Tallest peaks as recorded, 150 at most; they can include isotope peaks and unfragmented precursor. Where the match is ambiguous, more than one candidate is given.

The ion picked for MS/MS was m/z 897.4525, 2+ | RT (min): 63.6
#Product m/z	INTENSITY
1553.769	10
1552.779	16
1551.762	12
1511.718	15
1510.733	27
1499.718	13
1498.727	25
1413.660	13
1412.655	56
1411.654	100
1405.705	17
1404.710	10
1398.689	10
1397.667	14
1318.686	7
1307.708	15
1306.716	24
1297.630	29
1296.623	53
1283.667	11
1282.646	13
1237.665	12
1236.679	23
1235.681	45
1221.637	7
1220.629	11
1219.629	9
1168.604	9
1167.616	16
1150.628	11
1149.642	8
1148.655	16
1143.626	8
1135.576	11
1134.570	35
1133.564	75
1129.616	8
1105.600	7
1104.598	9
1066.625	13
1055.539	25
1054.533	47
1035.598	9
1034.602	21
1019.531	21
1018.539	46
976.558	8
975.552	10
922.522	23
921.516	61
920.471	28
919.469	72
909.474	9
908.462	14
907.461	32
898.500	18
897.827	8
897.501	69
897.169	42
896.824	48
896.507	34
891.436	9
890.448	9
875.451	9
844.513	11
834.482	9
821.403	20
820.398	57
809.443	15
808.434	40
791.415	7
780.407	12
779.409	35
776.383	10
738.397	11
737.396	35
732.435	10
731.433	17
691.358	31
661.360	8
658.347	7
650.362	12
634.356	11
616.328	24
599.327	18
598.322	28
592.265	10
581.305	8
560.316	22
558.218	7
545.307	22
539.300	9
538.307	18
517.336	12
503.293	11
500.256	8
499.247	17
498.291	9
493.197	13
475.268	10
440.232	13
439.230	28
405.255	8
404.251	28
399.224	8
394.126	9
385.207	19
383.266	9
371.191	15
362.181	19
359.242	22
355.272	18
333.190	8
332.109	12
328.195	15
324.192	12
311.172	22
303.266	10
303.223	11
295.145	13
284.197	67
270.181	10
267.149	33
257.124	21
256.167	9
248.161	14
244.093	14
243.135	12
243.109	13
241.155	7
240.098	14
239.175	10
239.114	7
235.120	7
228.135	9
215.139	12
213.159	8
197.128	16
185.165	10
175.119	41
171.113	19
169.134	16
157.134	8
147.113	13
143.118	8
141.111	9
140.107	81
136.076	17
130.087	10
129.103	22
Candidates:
  LGLVDYDVVEMSNLAR: 90%
Formula: C78H128N20O26S; Theoretical neutral mass: 1792.9029 Da; Mass error: -7.0 ppm; Share of listed intensity explained: 33%; Bonds covered: 12 of 15; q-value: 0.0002; Order not shown by the fragments: L1-G2, S12-N13, L14-A15
Annotation: imm(Y) = 136.076; a2 = 143.118; b2 = 171.113; y1 = 175.119; int. GLV = 270.181; b3 = 284.197; a4 = 355.272; y3 = 359.242; b4 = 383.266; int. GLVD = 385.207; int. DYD = 394.126; int. VDYD = 493.197; b5 = 498.291; y5 = 560.316; b6 = 661.360; y6 = 691.358; b7 = 776.383; y7 = 820.398; y7 13C = 821.403; b8 = 875.451; y8 = 919.469; y8 13C = 920.471; y9 = 1018.539; y10 = 1133.564; y10 13C = 1134.570; y10 13C2 = 1135.576; y11 = 1296.623; y11 13C = 1297.630; y12 = 1411.654; y12 13C = 1412.655; y12 13C2 = 1413.660; y13 = 1510.733

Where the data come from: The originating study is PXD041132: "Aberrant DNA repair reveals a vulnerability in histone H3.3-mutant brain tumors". Species: Homo sapiens. Sample conditions: strain: U2OS; material: cells (histone gel bands from total extract). The digest was prepared with trypsin. Fragment spectra were generated by HCD and measured on Q Exactive HF.